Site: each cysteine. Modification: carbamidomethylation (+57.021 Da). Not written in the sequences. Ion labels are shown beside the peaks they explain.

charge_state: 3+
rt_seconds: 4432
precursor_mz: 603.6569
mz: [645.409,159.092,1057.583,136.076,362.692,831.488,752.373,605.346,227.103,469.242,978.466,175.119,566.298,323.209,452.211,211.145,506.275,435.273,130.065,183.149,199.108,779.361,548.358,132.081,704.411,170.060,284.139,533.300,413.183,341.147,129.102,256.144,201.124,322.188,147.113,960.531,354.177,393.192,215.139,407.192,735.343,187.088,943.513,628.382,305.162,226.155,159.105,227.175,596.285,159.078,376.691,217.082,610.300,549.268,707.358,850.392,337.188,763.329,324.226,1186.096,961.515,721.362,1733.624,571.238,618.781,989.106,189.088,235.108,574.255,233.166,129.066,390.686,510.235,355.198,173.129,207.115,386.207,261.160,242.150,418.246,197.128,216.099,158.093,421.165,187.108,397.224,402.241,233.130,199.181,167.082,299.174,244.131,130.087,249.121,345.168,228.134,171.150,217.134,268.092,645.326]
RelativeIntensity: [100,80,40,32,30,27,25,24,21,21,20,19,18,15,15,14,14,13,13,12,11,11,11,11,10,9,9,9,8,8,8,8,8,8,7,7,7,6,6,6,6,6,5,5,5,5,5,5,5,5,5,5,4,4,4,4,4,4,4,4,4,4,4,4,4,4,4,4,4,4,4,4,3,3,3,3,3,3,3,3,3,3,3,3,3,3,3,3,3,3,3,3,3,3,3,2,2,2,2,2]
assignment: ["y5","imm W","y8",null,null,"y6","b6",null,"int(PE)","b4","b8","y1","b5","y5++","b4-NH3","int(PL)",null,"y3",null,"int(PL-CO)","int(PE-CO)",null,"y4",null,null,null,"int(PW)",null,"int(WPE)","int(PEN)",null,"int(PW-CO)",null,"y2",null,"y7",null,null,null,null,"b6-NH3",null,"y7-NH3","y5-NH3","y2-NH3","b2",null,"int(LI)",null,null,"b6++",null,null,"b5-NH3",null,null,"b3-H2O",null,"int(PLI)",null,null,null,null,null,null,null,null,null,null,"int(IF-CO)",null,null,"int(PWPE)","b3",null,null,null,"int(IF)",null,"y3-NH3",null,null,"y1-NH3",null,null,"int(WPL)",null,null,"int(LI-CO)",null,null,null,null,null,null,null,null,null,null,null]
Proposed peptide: KPENPWPEWPLIFR (almost certain, 99%)
Explained intensity: 62% | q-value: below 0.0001 | Neutral mass: 1807.949 Da | Order not fixed by the main ion series: K1-P2

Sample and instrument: Protease used: trypsin. Fragmented by HCD.